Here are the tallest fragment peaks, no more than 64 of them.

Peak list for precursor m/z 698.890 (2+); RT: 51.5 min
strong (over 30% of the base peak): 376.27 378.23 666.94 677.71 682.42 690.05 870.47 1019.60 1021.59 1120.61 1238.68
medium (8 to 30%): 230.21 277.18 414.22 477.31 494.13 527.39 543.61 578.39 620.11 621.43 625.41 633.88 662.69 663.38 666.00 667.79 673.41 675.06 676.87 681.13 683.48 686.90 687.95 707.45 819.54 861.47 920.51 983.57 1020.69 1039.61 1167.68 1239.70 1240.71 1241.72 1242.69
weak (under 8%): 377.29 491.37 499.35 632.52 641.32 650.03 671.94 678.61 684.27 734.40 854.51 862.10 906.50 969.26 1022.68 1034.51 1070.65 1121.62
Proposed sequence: (tmt)-PSLYESDK(tmt)
ID confidence: 0.99
PTMs: a TMT 6/10/11-plex tag on the N-terminus and a TMT 6/10/11-plex tag on K8; Backbone bonds with an ion: 7 of 7; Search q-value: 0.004; Measured neutral mass: 1395.765 Da
Marked peaks:
* 376.27 = y1
* 491.37 = y2
* 578.39 = y3
* 707.45 = y4
* 870.47 = y5
* 983.57 = y6
* 1070.65 = y7
* 414.22 = b2
* 527.39 = b3
* 819.54 = b5
* 906.50 = b6
* 1021.59 = b7
* 499.35 = a3
* 690.05 = p-H2O 2+
* 377.29 = y1 M+1
* 1022.68 = b7 M+1

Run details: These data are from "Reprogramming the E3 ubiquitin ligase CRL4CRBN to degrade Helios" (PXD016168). The sample under study is from Homo sapiens. Experimental condition: run type: fraction series; strain: Jurkat; material: cells; health: T-cell acute lymphoblastic leukemia cell line; time: 4 hours; tmt channels: vehicle (DMSO) x3, ALV1 1 µM, ALV2 1 µM; fraction: 23. Enzyme used for proteolysis: trypsin. Measured on Orbitrap Fusion Lumos (CID). The fragment scans are low resolution (about ±0.5 m/z).